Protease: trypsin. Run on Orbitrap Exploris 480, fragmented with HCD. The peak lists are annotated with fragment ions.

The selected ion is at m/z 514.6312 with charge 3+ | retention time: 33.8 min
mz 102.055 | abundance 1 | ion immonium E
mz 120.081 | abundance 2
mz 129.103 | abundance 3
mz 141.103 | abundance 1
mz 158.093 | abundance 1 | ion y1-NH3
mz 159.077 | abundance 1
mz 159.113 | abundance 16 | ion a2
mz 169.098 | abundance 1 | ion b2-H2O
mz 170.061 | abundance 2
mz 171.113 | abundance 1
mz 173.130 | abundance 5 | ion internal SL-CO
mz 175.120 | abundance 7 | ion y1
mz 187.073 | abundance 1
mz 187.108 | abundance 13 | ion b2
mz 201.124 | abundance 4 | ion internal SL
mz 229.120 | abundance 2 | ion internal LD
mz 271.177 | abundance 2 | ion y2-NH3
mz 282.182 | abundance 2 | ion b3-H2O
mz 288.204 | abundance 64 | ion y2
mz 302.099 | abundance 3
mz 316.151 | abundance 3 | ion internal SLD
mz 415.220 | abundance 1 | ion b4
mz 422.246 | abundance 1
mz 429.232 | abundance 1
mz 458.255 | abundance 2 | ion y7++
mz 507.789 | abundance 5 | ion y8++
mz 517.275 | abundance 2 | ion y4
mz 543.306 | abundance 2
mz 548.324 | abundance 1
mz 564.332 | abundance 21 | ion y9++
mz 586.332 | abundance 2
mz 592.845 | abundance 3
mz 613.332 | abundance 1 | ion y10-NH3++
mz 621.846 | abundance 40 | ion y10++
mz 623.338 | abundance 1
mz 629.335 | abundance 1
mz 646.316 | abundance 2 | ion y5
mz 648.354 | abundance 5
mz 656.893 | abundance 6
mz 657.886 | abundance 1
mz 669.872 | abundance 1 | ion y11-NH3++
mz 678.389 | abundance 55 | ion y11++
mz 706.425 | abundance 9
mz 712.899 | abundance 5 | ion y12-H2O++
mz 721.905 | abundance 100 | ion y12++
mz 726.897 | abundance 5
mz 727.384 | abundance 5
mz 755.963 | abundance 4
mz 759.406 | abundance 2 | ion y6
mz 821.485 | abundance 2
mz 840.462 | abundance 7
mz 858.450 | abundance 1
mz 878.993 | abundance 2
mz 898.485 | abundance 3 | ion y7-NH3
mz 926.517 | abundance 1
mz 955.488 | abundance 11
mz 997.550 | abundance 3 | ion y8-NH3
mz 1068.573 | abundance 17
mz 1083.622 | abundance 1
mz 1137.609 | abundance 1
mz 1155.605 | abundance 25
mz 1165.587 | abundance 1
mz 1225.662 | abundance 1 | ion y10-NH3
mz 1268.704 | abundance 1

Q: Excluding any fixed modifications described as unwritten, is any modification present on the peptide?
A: No, nothing to report.

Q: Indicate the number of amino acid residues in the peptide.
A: The peptide has 13 residues.

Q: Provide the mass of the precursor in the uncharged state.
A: First m/z − 1.00728, then × 3: 1540.872 Da.

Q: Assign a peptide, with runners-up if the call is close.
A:
- VSLDIVRIENDLR [0.99]

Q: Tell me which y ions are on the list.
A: y1, y2, y4, y5, y6, y7, y8, y9, y10, y11 and y12.